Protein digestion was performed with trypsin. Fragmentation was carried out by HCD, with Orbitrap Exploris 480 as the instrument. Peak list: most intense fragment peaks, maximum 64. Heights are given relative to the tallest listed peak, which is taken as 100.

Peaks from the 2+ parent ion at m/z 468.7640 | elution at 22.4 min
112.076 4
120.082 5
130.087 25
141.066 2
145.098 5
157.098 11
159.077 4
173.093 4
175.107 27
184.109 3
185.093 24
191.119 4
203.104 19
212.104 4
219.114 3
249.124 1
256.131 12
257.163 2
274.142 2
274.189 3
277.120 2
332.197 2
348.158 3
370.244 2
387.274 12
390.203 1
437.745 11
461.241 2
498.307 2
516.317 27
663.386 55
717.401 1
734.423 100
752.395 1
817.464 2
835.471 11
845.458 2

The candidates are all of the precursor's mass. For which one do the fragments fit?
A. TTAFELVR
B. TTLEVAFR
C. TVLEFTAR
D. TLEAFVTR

A, TTAFELVR. Matched b and y ions by option: 9 for A, 3 for B, 1 for C and 1 for D.

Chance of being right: 0.99
Annotated peaks: {"y2": 274.189, "y3": 387.274, "y4": 516.317, "y5": 663.386, "y5 2+": 332.197, "y6": 734.423, "y7": 835.471, "b2": 203.104, "b3": 274.142, "y2-NH3": 257.163, "y3-NH3": 370.244, "y4-H2O": 498.307, "y6-NH3": 717.401, "y7-H2O": 817.464, "b2-H2O": 185.093, "b3-H2O": 256.131, "a2": 175.107, "int TA-CO": 145.098, "int TA": 173.093, "int AF-CO": 191.119, "int AF": 219.114, "int FE-CO": 249.124, "int FE": 277.120, "int AFE": 348.158, "int FEL": 390.203, "int AFEL": 461.241, "Imm-F": 120.082}